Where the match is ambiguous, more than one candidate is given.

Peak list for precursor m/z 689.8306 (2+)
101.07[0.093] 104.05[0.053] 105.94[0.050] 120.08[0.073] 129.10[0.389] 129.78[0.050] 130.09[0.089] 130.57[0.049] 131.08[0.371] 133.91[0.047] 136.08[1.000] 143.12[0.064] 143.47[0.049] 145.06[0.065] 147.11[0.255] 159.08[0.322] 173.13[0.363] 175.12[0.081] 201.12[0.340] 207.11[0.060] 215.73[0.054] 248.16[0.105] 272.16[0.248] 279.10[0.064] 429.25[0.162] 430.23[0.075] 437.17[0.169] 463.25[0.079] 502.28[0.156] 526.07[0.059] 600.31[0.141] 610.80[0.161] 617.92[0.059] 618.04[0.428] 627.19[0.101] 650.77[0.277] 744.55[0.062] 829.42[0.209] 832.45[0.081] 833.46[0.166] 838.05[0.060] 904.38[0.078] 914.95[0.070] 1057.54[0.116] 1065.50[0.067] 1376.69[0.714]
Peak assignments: 101.07 is Q immonium, 129.10 is y1-H2O, 130.09 is y1-NH3, 131.08 is a2, 136.08 is Y immonium, 147.11 is y1, 159.08 is b2, 248.16 is y2, 437.17 is b4, 463.25 is y5, 600.31 is y6, 610.80 is y11^2, 829.42 is y8
Peptide call: SAYDLTQHSGATK - 99%
Modified residues: none; Elemental formula: C58H91N17O22; Calculated mass: 1377.6525 Da; Intensity explained: 43%; Backbone bonds with an ion: 7 of 12; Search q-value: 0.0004; Taxon: Trypanosoma brucei

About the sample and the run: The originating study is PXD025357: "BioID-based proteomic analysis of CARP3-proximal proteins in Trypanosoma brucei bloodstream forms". The sample comes from Trypanosoma brucei. Recorded for this sample: material: cells; time: bloodstream form. Peptides were generated by digestion with trypsin. Acquisition was done on Q Exactive. Peaks come from MaxQuant's processed lists, in which most multiply charged fragments are given as 1+.